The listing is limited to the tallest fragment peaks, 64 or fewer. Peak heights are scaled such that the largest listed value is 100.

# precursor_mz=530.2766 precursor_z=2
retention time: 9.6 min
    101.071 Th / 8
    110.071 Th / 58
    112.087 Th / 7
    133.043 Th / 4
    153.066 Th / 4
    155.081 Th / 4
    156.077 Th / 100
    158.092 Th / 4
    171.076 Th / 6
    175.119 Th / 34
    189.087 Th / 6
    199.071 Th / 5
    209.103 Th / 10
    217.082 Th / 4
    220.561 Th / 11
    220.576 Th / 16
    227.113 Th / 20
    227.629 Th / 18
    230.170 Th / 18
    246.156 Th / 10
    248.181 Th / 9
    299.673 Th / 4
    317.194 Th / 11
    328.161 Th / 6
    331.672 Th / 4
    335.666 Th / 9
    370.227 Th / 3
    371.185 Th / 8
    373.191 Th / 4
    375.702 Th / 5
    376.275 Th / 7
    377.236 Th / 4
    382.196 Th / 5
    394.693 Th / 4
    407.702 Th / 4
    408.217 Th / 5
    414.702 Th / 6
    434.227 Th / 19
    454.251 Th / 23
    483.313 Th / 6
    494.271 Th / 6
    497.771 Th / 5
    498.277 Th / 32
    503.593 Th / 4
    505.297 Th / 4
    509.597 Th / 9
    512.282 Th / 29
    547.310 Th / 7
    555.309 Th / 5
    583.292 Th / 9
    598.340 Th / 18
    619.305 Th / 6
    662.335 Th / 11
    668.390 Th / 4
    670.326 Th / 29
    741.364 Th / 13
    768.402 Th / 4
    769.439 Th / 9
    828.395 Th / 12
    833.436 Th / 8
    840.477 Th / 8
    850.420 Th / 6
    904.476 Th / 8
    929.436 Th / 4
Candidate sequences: {"[TMT6plex]-NM[Oxidation]QLTAH": "95%"}
Mods: a TMT 6/10/11-plex tag on the N-terminus and oxidation on M2
Mass error: +0.5 ppm
Matched intensity: 40%
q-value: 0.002
Cleavage: one end was not made by the enzyme
Fragment matches: imm. Q at 101.071; imm. H at 110.071; y1 at 156.077; y2-H2O at 209.103; y2 at 227.113; cleaved tag at 230.170; y3 at 328.161; prec-CH4SO++ at 498.277; b3-CH4SO at 555.309; b3 at 619.305; b4-CH4SO at 668.390; b5-CH4SO at 769.439; b5 at 833.436; b6-CH4SO at 840.477; b6 at 904.476

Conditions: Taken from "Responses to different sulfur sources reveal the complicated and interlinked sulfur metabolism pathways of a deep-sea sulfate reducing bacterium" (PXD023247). The sample material stems from Oceanidesulfovibrio marinus. Experimental condition: run type: fraction series; strain: CS1; material: cells. Digested with trypsin. Instrument = Q Exactive Plus; fragmentation = HCD.